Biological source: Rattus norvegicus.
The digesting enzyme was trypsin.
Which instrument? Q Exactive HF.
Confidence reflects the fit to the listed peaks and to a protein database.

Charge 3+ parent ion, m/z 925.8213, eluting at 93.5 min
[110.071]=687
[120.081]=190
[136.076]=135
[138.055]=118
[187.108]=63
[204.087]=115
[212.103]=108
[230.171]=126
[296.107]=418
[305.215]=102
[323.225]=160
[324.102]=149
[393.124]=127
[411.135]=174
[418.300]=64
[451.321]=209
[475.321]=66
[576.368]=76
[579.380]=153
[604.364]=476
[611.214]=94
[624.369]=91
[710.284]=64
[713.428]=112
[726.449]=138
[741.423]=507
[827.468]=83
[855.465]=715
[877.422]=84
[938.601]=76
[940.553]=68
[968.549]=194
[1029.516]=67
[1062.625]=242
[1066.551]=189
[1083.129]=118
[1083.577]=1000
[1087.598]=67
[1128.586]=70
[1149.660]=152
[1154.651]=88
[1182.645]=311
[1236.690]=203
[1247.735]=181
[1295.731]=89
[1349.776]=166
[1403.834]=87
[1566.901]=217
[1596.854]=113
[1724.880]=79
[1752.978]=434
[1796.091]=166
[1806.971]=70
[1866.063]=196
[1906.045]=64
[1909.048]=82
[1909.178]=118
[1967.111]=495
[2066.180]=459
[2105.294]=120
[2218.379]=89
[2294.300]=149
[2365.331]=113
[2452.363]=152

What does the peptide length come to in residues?
It has 21 residues.

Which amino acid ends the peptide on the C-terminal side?
K (lysine).

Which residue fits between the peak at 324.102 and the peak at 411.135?
Subtraction gives 87.033, which matches the residue mass of serine (S) (87.032).

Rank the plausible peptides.
#1 C[Carbamidomethyl]YSAEVVTLWYRPPDVLFGAK[TMTpro] (99%)

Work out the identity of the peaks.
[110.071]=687 none
[120.081]=190 immonium F
[136.076]=135 immonium Y
[138.055]=118 none
[187.108]=63 none
[204.087]=115 none
[212.103]=108 none
[230.171]=126 none
[296.107]=418 a2
[305.215]=102 cleaved tag
[323.225]=160 none
[324.102]=149 b2
[393.124]=127 b3-H2O
[411.135]=174 b3
[418.300]=64 none
[451.321]=209 y1
[475.321]=66 none
[576.368]=76 none
[579.380]=153 y3
[604.364]=476 none
[611.214]=94 b5
[624.369]=91 y9 2+
[710.284]=64 b6
[713.428]=112 none
[726.449]=138 y4
[741.423]=507 none
[827.468]=83 none
[855.465]=715 none
[877.422]=84 none
[938.601]=76 y6
[940.553]=68 none
[968.549]=194 none
[1029.516]=67 none
[1062.625]=242 none
[1066.551]=189 none
[1083.129]=118 y16 2+
[1083.577]=1000 none
[1087.598]=67 none
[1128.586]=70 none
[1149.660]=152 none
[1154.651]=88 none
[1182.645]=311 none
[1236.690]=203 none
[1247.735]=181 y9
[1295.731]=89 none
[1349.776]=166 none
[1403.834]=87 y10
[1566.901]=217 y11
[1596.854]=113 none
[1724.880]=79 none
[1752.978]=434 y12
[1796.091]=166 none
[1806.971]=70 none
[1866.063]=196 y13
[1906.045]=64 none
[1909.048]=82 none
[1909.178]=118 none
[1967.111]=495 y14
[2066.180]=459 y15
[2105.294]=120 none
[2218.379]=89 none
[2294.300]=149 y17
[2365.331]=113 y18
[2452.363]=152 y19

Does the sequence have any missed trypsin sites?
No site was missed.

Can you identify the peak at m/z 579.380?
The signal at m/z 579.380 corresponds to y3, namely the last 3 residues (GAK), charge 1+.

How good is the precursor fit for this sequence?
Calculated m/z 925.8215 implies an error of -0.2 ppm.

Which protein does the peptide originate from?
Cyclin-dependent kinase 5 (Cdk5, Q03114), residues 157 to 177.